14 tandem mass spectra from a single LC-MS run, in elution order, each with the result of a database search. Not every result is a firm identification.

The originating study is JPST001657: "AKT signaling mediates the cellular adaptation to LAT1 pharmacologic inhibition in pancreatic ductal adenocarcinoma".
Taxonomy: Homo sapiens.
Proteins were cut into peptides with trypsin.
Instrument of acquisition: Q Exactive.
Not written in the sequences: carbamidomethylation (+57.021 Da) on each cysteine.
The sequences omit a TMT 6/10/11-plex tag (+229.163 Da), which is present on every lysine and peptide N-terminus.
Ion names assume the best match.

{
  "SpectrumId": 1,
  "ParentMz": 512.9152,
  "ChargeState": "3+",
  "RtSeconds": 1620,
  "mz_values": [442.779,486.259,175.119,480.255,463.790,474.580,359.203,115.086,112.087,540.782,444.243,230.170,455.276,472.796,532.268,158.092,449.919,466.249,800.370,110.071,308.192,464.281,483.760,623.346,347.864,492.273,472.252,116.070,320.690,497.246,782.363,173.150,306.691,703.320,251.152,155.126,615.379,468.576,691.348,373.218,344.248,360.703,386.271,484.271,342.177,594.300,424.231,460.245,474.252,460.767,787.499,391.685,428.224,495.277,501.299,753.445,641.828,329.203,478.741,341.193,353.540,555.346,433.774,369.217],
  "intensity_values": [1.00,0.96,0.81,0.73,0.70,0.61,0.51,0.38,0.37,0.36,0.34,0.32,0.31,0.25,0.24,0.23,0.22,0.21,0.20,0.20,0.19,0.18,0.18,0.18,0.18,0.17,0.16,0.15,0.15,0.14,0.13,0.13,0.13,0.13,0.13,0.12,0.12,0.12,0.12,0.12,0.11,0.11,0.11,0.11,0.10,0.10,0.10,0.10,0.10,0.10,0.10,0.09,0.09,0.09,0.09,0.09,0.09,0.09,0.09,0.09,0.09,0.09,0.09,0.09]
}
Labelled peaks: 175.12 y1 | 359.20 y3 | 386.27 b1 | 501.30 b2 | 251.15 b2²⁺ | 329.20 b3²⁺ | 158.09 y1-NH3 | 341.19 y3-H2O | 342.18 y3-NH3 | 428.22 y4-H3PO4 | 782.36 y7-H3PO4 | 391.69 y7-H3PO4²⁺ | 484.27 b2-NH3 | 320.69 b3-NH3²⁺ | 369.22 b4-NH3²⁺ | 540.78 b7-H3PO4²⁺ | 480.26 p-H3PO4³⁺ | 112.09 R-NH3 immonium | 230.17 whole tag
Ranking:
  RDRPPCS[Phospho]PSR (0.99)
Error: +0.4 ppm
Protein's organism: Homo sapiens
Precursor neutral mass: 1535.724 Da
Order not shown by the fragments: P4-S7, P8-S9

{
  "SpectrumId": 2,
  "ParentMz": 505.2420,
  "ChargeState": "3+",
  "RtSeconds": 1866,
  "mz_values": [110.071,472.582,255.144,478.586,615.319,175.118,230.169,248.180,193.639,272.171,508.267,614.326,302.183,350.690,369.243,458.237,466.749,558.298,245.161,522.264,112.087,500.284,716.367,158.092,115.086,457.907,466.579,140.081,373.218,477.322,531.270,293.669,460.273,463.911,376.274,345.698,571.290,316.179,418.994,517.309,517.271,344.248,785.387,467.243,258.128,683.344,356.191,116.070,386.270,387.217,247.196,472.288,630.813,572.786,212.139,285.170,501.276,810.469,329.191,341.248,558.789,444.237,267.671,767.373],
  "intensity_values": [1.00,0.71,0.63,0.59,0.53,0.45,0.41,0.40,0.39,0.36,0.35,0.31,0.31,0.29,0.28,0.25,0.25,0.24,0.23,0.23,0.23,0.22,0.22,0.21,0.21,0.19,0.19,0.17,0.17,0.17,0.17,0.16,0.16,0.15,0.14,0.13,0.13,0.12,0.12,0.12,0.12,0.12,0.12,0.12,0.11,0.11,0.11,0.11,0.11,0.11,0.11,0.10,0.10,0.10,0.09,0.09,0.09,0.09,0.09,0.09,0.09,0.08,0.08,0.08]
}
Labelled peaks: 175.12 y1 | 272.17 y2 | 373.22 y3 | 501.28 y4 | 558.30 y5 | 615.32 y6 | 716.37 y7 | 386.27 b1 | 193.64 b1²⁺ | 517.31 b2 | 316.18 b3²⁺ | 158.09 y1-NH3 | 255.14 y2-NH3 | 356.19 y3-NH3 | 785.39 y8-H3PO4 | 500.28 b2-NH3 | 614.33 b3-NH3 | 350.69 b4-H3PO4²⁺ | 458.24 b7-H3PO4²⁺ | 522.26 b8-H3PO4²⁺ | 572.79 b9-H3PO4²⁺ | 472.58 p-H3PO4³⁺ | 112.09 R-NH3 immonium | 230.17 whole tag
Ranking:
  RMNS[Phospho]TGGQTPR (0.99)
Error: -1.9 ppm
Protein's organism: Homo sapiens
Precursor neutral mass: 1512.704 Da
Order not shown by the fragments: none

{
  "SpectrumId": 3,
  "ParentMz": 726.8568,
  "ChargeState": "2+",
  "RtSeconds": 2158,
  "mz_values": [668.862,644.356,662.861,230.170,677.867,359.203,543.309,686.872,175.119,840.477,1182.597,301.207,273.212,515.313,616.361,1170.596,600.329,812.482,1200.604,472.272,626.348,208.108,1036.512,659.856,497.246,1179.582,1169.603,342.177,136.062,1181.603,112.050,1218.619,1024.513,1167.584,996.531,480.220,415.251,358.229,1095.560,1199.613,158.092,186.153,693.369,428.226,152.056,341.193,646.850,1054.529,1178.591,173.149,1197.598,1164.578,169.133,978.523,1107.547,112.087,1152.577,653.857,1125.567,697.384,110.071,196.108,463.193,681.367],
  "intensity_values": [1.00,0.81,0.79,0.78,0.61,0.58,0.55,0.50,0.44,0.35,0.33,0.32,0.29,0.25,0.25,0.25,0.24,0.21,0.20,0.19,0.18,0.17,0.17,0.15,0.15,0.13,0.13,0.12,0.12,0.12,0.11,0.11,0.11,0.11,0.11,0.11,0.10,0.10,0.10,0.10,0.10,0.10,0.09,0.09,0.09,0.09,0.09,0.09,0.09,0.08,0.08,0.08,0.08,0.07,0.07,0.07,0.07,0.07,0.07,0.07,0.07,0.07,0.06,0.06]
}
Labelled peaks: 175.12 y1 | 359.20 y3 | 301.21 b1 | 358.23 b2 | 415.25 b3 | 472.27 b4 | 543.31 b5 | 644.36 b6 | 840.48 b8 | 158.09 y1-NH3 | 341.19 y3-H2O | 342.18 y3-NH3 | 428.23 y4-H3PO4 | 1054.53 y12-H3PO4 | 626.35 b6-H2O | 996.53 b10-H3PO4 | 273.21 a1 | 515.31 a5 | 616.36 a6 | 812.48 a8 | 677.87 p-H3PO4²⁺ | 112.09 R-NH3 immonium | 230.17 whole tag
Ranking:
  AGGGATPVSS[Phospho]PSR (0.98)
Error: +1.2 ppm
Protein's organism: Homo sapiens
Precursor neutral mass: 1451.699 Da
Order not shown by the fragments: P7-V8, S9-S10, P11-S12

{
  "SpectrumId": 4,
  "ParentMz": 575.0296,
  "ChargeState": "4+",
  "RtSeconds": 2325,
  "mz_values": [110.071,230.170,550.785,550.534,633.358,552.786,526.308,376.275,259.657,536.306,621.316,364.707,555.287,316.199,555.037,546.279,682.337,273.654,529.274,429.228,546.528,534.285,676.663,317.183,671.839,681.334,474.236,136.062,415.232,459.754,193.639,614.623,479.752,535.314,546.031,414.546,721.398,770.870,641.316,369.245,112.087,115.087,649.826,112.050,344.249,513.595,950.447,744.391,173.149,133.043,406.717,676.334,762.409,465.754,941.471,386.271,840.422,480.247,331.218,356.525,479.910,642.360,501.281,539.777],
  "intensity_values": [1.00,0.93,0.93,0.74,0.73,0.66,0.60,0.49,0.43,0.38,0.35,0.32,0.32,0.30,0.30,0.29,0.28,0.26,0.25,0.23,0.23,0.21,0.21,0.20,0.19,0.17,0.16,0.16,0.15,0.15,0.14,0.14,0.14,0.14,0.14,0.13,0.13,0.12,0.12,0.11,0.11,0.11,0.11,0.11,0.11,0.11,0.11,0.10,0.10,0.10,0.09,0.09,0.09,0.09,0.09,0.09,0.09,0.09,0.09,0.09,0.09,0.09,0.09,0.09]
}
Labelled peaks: 376.28 y1 | 536.31 y2 | 633.36 y3 | 317.18 y3²⁺ | 459.75 y5²⁺ | 552.79 y7²⁺ | 621.32 y8²⁺ | 414.55 y8³⁺ | 671.84 y9²⁺ | 386.27 b1 | 193.64 b1²⁺ | 273.65 b2²⁺ | 744.39 y4-H2O | 770.87 y11-H3PO4²⁺ | 529.27 b2-NH3 | 642.36 b3-NH3 | 364.71 b4-H3PO4²⁺ | 429.23 b5-H3PO4²⁺ | 479.75 b6-H3PO4²⁺ | 641.32 b9-H3PO4²⁺ | 550.53 p-H3PO4⁴⁺ | 110.07 H immonium | 112.09 R-NH3 immonium | 133.04 C(cam) immonium | 230.17 whole tag | 550.79 p-H3PO4⁴⁺ iso1
Ranking:
  RCLS[Phospho]ETHGEREPCK (0.99)
Error: +1.5 ppm
Protein's organism: Homo sapiens
Precursor neutral mass: 2296.089 Da
Order not shown by the fragments: L3-E5, G8-E9, R10-E11

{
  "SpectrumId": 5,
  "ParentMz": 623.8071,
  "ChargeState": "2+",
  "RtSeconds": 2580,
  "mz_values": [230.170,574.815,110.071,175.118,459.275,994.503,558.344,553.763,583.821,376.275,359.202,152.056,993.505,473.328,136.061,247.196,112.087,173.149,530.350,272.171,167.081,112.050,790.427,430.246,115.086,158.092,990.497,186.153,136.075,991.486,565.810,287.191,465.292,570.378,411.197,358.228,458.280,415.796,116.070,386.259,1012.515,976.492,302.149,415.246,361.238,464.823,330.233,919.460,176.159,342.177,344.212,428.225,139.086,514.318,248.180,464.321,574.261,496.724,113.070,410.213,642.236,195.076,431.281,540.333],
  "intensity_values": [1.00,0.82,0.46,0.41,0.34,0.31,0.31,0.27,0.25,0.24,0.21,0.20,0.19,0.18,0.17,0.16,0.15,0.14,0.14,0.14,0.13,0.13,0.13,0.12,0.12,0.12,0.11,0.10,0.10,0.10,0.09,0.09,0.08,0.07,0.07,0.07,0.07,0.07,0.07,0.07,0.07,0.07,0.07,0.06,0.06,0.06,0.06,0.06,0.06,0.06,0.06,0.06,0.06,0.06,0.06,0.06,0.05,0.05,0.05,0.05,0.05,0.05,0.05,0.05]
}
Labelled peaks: 175.12 y1 | 359.20 y3 | 287.19 b1 | 358.23 b2 | 459.28 b3 | 558.34 b4 | 158.09 y1-NH3 | 342.18 y3-NH3 | 428.23 y4-H3PO4 | 540.33 b4-H2O | 790.43 b6-H3PO4 | 330.23 a2 | 431.28 a3 | 530.35 a4 | 574.82 p-H3PO4²⁺ | 112.09 R-NH3 immonium | 136.08 Y immonium | 230.17 whole tag
Ranking:
  GATVYS[Phospho]PSR (0.99)
Error: +3.1 ppm
Protein's organism: Homo sapiens
Precursor neutral mass: 1245.600 Da
Order not shown by the fragments: Y5-S6, P7-S8

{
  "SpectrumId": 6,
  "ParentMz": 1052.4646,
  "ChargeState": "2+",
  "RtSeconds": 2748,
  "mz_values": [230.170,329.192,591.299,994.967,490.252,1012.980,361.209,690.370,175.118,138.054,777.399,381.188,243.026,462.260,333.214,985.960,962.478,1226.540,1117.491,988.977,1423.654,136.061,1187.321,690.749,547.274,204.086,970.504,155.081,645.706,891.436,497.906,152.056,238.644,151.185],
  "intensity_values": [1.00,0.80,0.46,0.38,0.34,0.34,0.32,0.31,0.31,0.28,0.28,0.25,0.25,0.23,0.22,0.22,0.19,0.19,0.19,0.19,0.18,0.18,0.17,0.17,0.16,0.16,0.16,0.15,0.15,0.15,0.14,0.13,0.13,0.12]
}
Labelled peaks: 175.12 y1 | 329.19 y3 | 361.21 b1 | 490.25 b2 | 591.30 b3 | 690.37 b4 | 777.40 b5 | 891.44 b6 | 962.48 b7 | 333.21 a1 | 462.26 a2 | 155.08 PG internal | 230.17 whole tag
Ranking:
  METVSNASSSSNPSS[Phospho]PGR (0.70)
  METVSNASS[Phospho]SSNPSSPGR (0.05)
  METVSNASSSSNPS[Phospho]SPGR (0.05)
  METVSNAS[Phospho]SSSNPSSPGR (0.05)
Localization is not certain.
Protein's organism: Homo sapiens
Precursor neutral mass: 2102.915 Da

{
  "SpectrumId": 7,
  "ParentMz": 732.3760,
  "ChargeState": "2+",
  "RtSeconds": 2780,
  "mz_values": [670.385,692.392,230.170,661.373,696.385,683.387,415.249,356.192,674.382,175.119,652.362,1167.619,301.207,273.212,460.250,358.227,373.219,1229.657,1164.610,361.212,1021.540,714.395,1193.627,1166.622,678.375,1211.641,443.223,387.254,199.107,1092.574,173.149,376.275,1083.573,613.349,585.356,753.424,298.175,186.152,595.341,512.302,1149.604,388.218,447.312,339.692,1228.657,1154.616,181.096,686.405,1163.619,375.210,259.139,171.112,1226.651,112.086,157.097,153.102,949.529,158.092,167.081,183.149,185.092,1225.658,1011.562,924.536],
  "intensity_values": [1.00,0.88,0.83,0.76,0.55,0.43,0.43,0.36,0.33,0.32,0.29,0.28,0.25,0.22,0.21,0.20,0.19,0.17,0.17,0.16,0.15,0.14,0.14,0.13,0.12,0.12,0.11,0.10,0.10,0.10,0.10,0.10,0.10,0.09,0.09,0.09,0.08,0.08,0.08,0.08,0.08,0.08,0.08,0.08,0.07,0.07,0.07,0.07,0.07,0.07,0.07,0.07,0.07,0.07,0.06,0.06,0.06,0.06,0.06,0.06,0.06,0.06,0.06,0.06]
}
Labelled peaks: 175.12 y1 | 373.22 y3 | 460.25 y4 | 670.39 y6 | 301.21 b1 | 358.23 b2 | 415.25 b3 | 512.30 b4 | 613.35 b5 | 158.09 y1-NH3 | 259.14 y2-NH3 | 356.19 y3-NH3 | 443.22 y4-NH3 | 753.42 y7-H3PO4 | 595.34 b5-H2O | 696.39 b6-H3PO4 | 273.21 a1 | 387.25 a3 | 585.36 a5 | 683.39 p-H3PO4²⁺ | 157.10 SP-CO internal | 167.08 SP-H2O internal | 171.11 PT-CO internal | 181.10 PT-H2O internal | 185.09 SP internal | 199.11 PT internal | 298.18 PLS internal | 112.09 R-NH3 immonium | 230.17 whole tag
Ranking:
  AGGPTT[Phospho]PLSPTR (0.98)
Error: -0.7 ppm
Protein's organism: Homo sapiens
Precursor neutral mass: 1462.737 Da
Order not shown by the fragments: P7-L8, P10-T11

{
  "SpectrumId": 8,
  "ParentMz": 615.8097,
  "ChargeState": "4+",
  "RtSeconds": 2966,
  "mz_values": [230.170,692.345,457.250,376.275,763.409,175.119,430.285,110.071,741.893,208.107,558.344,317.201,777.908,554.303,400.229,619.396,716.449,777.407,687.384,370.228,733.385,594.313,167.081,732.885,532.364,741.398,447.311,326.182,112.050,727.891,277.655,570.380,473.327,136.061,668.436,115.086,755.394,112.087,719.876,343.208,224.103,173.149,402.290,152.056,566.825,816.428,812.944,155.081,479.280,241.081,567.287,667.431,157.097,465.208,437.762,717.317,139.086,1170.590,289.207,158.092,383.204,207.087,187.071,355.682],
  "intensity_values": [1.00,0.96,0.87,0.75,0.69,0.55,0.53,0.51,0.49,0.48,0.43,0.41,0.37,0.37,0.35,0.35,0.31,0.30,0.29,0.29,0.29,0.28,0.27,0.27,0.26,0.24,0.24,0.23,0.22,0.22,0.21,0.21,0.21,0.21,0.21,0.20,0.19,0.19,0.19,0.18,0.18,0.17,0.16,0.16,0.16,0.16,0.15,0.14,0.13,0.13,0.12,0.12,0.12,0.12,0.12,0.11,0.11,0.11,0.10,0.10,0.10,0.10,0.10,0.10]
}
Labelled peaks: 175.12 y1 | 343.21 y3 | 400.23 y4 | 457.25 y5 | 554.30 y6 | 277.66 y6²⁺ | 317.20 b1 | 430.29 b2 | 558.34 b3 | 687.38 b4 | 816.43 b5 | 594.31 b8²⁺ | 741.89 b11²⁺ | 777.41 b12²⁺ | 158.09 y1-NH3 | 326.18 y3-NH3 | 383.20 y4-NH3 | 355.68 y8-H3PO4²⁺ | 1170.59 b8-NH3 | 732.89 b11-H2O²⁺ | 289.21 a1 | 402.29 a2 | 112.09 R-NH3 immonium | 230.17 whole tag | 733.39 b11-H2O²⁺ iso1 | 777.91 b12²⁺ iso1
Ranking:
  SLQEEQSRPPTAVSS[Phospho]PGGPAR (0.90)
  SLQEEQSRPPTAVS[Phospho]SPGGPAR (0.05)
Localization is not certain.
Error: +3.6 ppm
Protein's organism: Homo sapiens
Precursor neutral mass: 2459.210 Da
Order not shown by the fragments: Q6-R8, P9-T11, V13-S15, P19-A20

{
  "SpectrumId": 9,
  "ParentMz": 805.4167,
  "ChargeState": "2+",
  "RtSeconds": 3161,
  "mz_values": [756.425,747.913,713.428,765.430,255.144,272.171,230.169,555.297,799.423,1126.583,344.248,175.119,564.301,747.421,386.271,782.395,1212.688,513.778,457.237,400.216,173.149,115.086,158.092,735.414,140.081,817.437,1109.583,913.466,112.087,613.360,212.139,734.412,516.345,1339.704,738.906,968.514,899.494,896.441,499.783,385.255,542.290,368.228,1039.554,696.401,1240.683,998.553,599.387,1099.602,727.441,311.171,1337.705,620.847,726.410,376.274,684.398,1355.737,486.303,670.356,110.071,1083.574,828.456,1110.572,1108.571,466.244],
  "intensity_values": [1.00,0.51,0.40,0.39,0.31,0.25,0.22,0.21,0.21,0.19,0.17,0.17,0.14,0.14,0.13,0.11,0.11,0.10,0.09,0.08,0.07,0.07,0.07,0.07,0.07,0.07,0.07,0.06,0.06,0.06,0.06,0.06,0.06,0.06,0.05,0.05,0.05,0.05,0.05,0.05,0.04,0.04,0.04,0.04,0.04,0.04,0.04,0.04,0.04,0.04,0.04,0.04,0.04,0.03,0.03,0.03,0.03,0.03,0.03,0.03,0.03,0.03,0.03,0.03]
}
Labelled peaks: 175.12 y1 | 272.17 y2 | 385.26 y3 | 486.30 y4 | 599.39 y5 | 713.43 y6 | 828.46 y7 | 899.49 y8 | 386.27 b1 | 158.09 y1-NH3 | 255.14 y2-NH3 | 368.23 y3-NH3 | 696.40 y6-NH3 | 968.51 y9-H3PO4 | 1039.55 y10-H3PO4 | 1126.58 y11-H3PO4 | 613.36 b4-H3PO4 | 684.40 b5-H3PO4 | 799.42 b6-H3PO4 | 400.22 b6-H3PO4²⁺ | 913.47 b7-H3PO4 | 457.24 b7-H3PO4²⁺ | 513.78 b8-H3PO4²⁺ | 564.30 b9-H3PO4²⁺ | 1240.68 b10-H3PO4 | 620.85 b10-H3PO4²⁺ | 516.35 a3 | 756.43 p-H3PO4²⁺ | 112.09 R-NH3 immonium | 230.17 whole tag
Ranking:
  RSAS[Phospho]ADNLTLPR (0.98)
Error: +0.0 ppm
Protein's organism: Homo sapiens
Precursor neutral mass: 1608.819 Da
Order not shown by the fragments: S2-S4

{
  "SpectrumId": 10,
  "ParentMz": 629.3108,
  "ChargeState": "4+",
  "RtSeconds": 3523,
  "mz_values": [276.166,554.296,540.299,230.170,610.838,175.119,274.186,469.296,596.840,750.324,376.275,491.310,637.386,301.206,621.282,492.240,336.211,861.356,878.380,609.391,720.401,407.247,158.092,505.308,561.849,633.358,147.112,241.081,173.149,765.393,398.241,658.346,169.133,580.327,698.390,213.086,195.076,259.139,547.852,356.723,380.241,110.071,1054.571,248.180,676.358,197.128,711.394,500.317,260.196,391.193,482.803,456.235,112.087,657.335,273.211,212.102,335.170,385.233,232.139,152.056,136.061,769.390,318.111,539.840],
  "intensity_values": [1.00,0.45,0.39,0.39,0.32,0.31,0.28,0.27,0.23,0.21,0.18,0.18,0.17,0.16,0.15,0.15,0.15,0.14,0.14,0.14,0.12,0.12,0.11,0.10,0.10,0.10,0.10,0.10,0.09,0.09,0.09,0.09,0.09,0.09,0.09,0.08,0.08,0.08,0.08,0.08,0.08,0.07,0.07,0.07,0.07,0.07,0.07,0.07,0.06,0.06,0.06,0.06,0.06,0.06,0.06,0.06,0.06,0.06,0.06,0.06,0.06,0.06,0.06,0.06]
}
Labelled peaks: 175.12 y1 | 276.17 y2 | 391.19 y3 | 492.24 y4 | 621.28 y5 | 750.32 y6 | 878.38 y7 | 456.24 b5²⁺ | 554.30 b7²⁺ | 610.84 b8²⁺ | 676.36 b9²⁺ | 769.39 b11²⁺ | 158.09 y1-NH3 | 259.14 y2-NH3 | 861.36 y7-NH3 | 356.72 b4-H3PO4²⁺ | 407.25 b5-H3PO4²⁺ | 505.31 b7-H3PO4²⁺ | 561.85 b8-H3PO4²⁺ | 720.40 b11-H3PO4²⁺ | 169.13 PV-CO internal | 197.13 PV internal | 318.11 MEG internal | 112.09 R-NH3 immonium | 230.17 whole tag
Ranking:
  RRTS[Phospho]TPVIMEGVQEETDTR (0.50)
  RRT[Phospho]STPVIMEGVQEETDTR (0.25)
  RRTST[Phospho]PVIMEGVQEETDTR (0.20)
Localization is not certain.
Protein's organism: Homo sapiens
Precursor neutral mass: 2513.214 Da

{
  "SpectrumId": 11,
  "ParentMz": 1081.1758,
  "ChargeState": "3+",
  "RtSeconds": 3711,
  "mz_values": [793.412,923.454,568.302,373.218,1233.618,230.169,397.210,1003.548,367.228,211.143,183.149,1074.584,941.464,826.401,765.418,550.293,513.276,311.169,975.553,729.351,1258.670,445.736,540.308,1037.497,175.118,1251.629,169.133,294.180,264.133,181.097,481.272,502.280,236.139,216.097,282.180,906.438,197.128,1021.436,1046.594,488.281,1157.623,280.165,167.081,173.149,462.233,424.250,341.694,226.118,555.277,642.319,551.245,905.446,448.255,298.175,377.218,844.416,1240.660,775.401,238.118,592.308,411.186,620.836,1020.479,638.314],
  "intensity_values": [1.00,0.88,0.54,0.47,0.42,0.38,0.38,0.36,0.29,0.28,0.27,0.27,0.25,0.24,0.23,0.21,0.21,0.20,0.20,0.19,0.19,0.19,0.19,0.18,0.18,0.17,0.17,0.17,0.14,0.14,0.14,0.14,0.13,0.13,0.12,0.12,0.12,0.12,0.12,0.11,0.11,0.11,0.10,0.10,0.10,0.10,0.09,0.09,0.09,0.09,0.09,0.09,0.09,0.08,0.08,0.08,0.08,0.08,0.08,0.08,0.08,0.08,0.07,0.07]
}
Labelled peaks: 175.12 y1 | 373.22 y3 | 1021.44 y9 | 367.23 b1 | 424.25 b2 | 481.27 b3 | 568.30 b4 | 793.41 b6 | 397.21 b6²⁺ | 445.74 b7²⁺ | 1003.55 b8 | 502.28 b8²⁺ | 1074.58 b9 | 513.28 y5-H3PO4 | 642.32 y6-H3PO4 | 729.35 y7-H3PO4 | 826.40 y8-H3PO4 | 923.45 y9-H3PO4 | 462.23 y9-H3PO4²⁺ | 1037.50 y10-H3PO4 | 1233.62 y12-H3PO4 | 550.29 b4-H2O | 775.40 b6-H2O | 1157.62 b10-H2O | 1258.67 b11-H3PO4 | 540.31 a4 | 765.42 a6 | 975.55 a8 | 1046.59 a9 | 169.13 PV-CO internal | 183.15 PL-CO internal | 197.13 PV internal | 211.14 PL internal | 216.10 SQ internal | 226.12 PQ internal | 280.17 PLS-H2O internal | 282.18 PLA internal | 298.18 PLS internal | 311.17 PVN internal | 411.19 PPSE internal | 555.28 PLSQE internal | 592.31 PVNPPS internal | 230.17 whole tag
Ranking:
  HGGSPQPLATT[Phospho]PLSQEPVNPPSEAS[Phospho]PTR (0.70)
  HGGSPQPLATTPLS[Phospho]QEPVNPPSEAS[Phospho]PTR (0.15)
  HGGSPQPLAT[Phospho]TPLSQEPVNPPSEAS[Phospho]PTR (0.15)
Localization is not certain.
Protein's organism: Homo sapiens
Precursor neutral mass: 3240.506 Da

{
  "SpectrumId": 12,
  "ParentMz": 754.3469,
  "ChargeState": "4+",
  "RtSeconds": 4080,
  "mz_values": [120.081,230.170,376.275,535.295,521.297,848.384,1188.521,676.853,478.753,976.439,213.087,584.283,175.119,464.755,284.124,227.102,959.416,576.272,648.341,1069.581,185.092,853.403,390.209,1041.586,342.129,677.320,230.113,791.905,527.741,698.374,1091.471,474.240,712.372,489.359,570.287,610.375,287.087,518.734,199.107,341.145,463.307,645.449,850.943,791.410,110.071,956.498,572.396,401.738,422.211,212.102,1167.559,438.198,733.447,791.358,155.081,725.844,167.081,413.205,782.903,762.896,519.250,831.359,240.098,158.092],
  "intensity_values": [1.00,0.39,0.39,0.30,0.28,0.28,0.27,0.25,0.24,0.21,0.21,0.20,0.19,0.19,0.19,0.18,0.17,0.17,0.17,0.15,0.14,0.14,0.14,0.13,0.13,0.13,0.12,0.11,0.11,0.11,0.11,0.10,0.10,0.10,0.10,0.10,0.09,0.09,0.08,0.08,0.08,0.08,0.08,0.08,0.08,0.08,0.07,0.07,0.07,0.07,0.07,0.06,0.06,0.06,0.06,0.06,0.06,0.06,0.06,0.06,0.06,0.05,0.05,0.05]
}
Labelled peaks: 175.12 y1 | 390.21 y3 | 519.25 y4 | 576.27 y5 | 677.32 y6 | 791.36 y7 | 848.38 y8 | 976.44 y9 | 1091.47 y10 | 1188.52 y11 | 474.24 b2 | 527.74 b7²⁺ | 1167.56 b8 | 584.28 b8²⁺ | 725.84 b11²⁺ | 158.09 y1-NH3 | 831.36 y8-NH3 | 959.42 y9-NH3 | 422.21 b6-H3PO4²⁺ | 956.50 b7-H3PO4 | 478.75 b7-H3PO4²⁺ | 518.73 b7-H2O²⁺ | 1069.58 b8-H3PO4 | 535.30 b8-H3PO4²⁺ | 648.34 b10-H3PO4²⁺ | 676.85 b11-H3PO4²⁺ | 712.37 b12-H3PO4²⁺ | 762.90 b13-H3PO4²⁺ | 791.41 b14-H3PO4²⁺ | 185.09 PD-CO internal | 199.11 PE-CO internal | 212.10 GAT-H2O internal | 213.09 PD internal | 227.10 PE internal | 230.11 GAT internal | 284.12 PEG internal | 341.15 PDQ internal | 120.08 F immonium | 230.17 whole tag | 791.91 b14-H3PO4²⁺ iso1
Ranking:
  EDS[Phospho]RGSLIPEGATGFPDQGNTGENTR (0.55)
  EDSRGS[Phospho]LIPEGATGFPDQGNTGENTR (0.40)
Localization is not certain.
Protein's organism: Homo sapiens
Precursor neutral mass: 3013.358 Da

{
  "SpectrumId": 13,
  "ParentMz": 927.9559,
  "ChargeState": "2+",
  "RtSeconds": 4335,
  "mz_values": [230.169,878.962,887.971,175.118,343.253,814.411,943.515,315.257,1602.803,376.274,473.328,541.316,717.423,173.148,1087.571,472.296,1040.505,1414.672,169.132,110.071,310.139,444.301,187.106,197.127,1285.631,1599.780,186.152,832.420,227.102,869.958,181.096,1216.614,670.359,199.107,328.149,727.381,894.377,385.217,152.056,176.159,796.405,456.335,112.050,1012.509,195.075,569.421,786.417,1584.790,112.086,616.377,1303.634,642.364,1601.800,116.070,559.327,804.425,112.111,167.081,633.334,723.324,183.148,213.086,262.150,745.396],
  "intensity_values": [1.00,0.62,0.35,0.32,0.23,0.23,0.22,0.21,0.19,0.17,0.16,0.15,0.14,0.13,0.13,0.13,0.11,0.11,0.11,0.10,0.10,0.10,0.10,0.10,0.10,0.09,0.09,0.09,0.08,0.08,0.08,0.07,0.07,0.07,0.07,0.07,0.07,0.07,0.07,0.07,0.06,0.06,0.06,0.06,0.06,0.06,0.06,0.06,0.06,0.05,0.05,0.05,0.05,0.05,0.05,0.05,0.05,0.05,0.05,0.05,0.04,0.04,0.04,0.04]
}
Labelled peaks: 175.12 y1 | 616.38 y5 | 717.42 y6 | 943.52 y8 | 1087.57 y10 | 1216.61 y11 | 343.25 b1 | 472.30 b2 | 385.22 y3-NH3 | 1285.63 y12-H3PO4 | 1414.67 y13-H3PO4 | 541.32 b3-H3PO4 | 670.36 b4-H3PO4 | 727.38 b5-H3PO4 | 814.41 b6-H3PO4 | 894.38 b6-H2O | 1040.51 b8-H3PO4 | 315.26 a1 | 444.30 a2 | 878.96 p-H3PO4²⁺ | 199.11 PE-CO internal | 227.10 PE internal | 310.14 PET-H2O internal | 328.15 PET internal | 112.09 R-NH3 immonium | 230.17 whole tag
Ranking:
  LES[Phospho]EGSPETLTNLR (0.98)
Error: -0.1 ppm
Protein's organism: Homo sapiens
Precursor neutral mass: 1853.897 Da
Order not shown by the fragments: G5-S6, P7-E8, L10-L13

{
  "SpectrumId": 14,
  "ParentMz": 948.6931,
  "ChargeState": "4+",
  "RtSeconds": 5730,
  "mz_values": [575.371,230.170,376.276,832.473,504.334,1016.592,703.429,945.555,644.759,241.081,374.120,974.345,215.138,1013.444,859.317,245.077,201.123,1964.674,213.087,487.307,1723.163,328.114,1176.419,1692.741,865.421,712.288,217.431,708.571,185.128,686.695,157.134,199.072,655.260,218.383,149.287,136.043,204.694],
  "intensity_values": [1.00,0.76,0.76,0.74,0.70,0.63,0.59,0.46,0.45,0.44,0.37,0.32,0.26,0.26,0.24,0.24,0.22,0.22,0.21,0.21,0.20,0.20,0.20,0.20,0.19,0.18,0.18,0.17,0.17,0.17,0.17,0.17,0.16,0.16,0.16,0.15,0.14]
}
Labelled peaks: 376.28 y1 | 504.33 y2 | 575.37 y3 | 703.43 y4 | 832.47 y5 | 945.56 y6 | 1016.59 y7 | 655.26 b4 | 712.29 b5 | 859.32 b6 | 974.35 b7 | 487.31 y2-NH3 | 157.13 AL-CO internal | 185.13 AL internal | 215.14 LT internal | 245.08 ED internal | 374.12 EDE internal | 230.17 whole tag
Ranking:
  GS[Phospho]NSGM[Oxidation]DSNIDLTIVEDEEEESVALEQAQK (0.55)
  GSNS[Phospho]GM[Oxidation]DSNIDLTIVEDEEEESVALEQAQK (0.35)
Localization is not certain.
Protein's organism: Homo sapiens
Precursor neutral mass: 3790.743 Da